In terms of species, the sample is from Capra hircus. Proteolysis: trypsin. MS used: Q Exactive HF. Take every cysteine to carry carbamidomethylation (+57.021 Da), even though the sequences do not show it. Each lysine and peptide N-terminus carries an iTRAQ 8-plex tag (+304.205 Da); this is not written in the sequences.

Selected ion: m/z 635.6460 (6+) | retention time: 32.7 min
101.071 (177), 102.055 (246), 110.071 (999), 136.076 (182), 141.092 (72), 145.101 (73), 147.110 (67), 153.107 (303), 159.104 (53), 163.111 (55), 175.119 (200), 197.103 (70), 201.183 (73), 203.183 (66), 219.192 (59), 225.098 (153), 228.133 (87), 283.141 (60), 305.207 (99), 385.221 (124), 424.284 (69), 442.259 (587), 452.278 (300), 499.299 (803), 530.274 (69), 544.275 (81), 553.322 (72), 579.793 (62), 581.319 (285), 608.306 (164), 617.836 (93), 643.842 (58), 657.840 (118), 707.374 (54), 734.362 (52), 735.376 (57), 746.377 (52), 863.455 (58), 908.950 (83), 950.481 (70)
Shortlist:
1. FEPGQSHAGVVQYSHNQM(+15.99)QEHVDLRDPNIR (0.90)
Modified residues: oxidation on M18
Formula: C156[13C]7H250N51[15N]O52S
Theoretical neutral mass: 3807.8443 Da
Error: -3.1 ppm
Matched intensity: 81%
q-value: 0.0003
Measured neutral mass: 3807.832 Da
Annotated peaks:
101.071 → Q immonium
102.055 → E immonium
110.071 → H immonium
136.076 → Y immonium
175.119 → y1
197.103 → internal SH-CO
225.098 → internal SH
228.133 → internal VQ
283.141 → internal PGQ
385.221 → y3-NH3
424.284 → a1
442.259 → y7²⁺
452.278 → b1
499.299 → y4
544.275 → b7²⁺
553.322 → a2
579.793 → b8²⁺
581.319 → b2
608.306 → b9²⁺
617.836 → y10²⁺
657.840 → b10²⁺
707.374 → b11²⁺
746.377 → y12²⁺
863.455 → b5
950.481 → b6